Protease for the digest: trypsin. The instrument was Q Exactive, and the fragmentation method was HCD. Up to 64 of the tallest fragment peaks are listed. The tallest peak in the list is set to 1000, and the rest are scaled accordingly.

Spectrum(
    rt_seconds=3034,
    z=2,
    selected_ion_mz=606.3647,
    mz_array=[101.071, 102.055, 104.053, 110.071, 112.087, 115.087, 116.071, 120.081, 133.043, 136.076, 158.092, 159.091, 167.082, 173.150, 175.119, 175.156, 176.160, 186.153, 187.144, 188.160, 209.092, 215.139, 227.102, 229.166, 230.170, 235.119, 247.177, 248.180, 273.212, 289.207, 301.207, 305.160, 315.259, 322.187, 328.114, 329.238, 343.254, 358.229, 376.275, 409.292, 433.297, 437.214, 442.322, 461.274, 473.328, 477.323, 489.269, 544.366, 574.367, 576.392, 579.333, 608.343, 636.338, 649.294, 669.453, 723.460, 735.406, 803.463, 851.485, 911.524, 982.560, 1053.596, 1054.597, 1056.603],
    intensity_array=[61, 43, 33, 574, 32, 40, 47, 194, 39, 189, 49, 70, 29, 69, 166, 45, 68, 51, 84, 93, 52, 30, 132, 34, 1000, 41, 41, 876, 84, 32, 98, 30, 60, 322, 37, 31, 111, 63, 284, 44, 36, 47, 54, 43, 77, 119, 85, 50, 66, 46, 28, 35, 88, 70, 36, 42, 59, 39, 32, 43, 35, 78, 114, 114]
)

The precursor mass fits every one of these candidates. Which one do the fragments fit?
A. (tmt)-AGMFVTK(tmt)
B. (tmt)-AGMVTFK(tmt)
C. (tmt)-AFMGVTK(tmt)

Answer: A
Ion matches (b and y): 10 for A, 6 for B and 7 for C.

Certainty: 0.99
Fragment ions: 376.28 -> y(1) | 477.32 -> y(2) | 576.39 -> y(3) | 723.46 -> y(4) | 911.52 -> y(6) | 301.21 -> b(1) | 358.23 -> b(2) | 489.27 -> b(3) | 636.34 -> b(4) | 735.41 -> b(5) | 273.21 -> a(1) | 461.27 -> a(3) | 608.34 -> a(4) | 104.05 -> immonium M | 120.08 -> immonium F | 230.17 -> tag ion